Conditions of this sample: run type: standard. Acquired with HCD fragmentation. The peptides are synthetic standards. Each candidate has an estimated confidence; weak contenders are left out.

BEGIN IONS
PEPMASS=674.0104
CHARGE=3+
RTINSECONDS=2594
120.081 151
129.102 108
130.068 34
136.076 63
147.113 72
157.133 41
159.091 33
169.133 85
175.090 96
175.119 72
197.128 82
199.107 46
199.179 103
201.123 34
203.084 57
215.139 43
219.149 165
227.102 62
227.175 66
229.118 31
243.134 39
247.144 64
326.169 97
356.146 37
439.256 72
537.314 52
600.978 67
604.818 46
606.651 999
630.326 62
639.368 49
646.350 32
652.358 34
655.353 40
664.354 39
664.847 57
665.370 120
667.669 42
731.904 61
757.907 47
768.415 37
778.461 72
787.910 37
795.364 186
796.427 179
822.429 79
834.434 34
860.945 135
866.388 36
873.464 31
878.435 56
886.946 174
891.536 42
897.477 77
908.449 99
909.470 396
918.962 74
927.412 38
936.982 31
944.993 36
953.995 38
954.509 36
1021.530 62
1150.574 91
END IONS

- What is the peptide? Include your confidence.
  - MAPEENAGSELLLQSFKR, probability 99%

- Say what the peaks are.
  175.119: y(1)+
537.314: y(4)+
665.370: y(5)+
778.461: y(6)+
891.536: y(7)+
639.368: y(11)++
731.904: y(13)++
796.427: y(14)++
860.945: y(15)++
909.470: y(16)++
606.651: y(16)+++
944.993: y(17)++
630.326: y(17)+++
203.084: b(2)+
787.910: y(14)-NH3++
175.090: a(2)+
356.146: PEE internal
120.081: imm F